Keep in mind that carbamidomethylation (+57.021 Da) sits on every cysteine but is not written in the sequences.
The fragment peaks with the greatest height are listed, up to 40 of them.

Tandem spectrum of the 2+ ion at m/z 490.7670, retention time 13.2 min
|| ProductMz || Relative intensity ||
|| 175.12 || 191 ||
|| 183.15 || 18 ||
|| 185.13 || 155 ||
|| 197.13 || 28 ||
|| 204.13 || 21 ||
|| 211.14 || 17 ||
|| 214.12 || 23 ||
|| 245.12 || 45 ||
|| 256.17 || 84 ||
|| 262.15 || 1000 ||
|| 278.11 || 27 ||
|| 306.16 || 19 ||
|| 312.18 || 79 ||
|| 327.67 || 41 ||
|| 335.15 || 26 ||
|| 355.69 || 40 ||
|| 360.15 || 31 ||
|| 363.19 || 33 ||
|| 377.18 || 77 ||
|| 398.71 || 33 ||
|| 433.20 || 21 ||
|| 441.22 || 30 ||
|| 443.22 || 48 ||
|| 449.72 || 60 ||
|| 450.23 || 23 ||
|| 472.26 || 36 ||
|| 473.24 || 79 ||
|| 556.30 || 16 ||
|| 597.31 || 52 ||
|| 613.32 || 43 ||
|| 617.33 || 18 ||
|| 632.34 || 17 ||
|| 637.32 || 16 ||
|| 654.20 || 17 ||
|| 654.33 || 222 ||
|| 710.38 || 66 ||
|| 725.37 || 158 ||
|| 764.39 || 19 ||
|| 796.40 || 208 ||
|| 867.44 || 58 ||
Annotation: 175.12 y1 +R | 312.18 y2 +H | 441.22 y3 +E | 597.31 y5 +GV | 654.33 y6 +G | 327.67 y6^2 | 725.37 y7 +A | 363.19 y7^2 | 796.40 y8 +A | 398.71 y8^2 | 867.44 y9 +A | 185.13 b2 +LA | 256.17 b3 +A | 214.12 internal-AAA
Leading candidate: LAAAGGVEHR 99%
Modified residues: none; Calculated monoisotopic mass: 979.5199 Da; Precursor error: -0.5 ppm; Explained intensity: 43%; Cleavages seen: 8 of 9; Precursor neutral mass: 979.519 Da; Specificity: one end was not made by the enzyme

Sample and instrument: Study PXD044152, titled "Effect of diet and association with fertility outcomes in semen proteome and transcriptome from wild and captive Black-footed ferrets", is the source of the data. The sample derives from Mustela nigripes. Conditions of this sample: material: semen (pooled by diet group); method: C18 nanoLC 60 min, Orbitrap Exploris 480, data-dependent acquisition. enzyme=trypsin.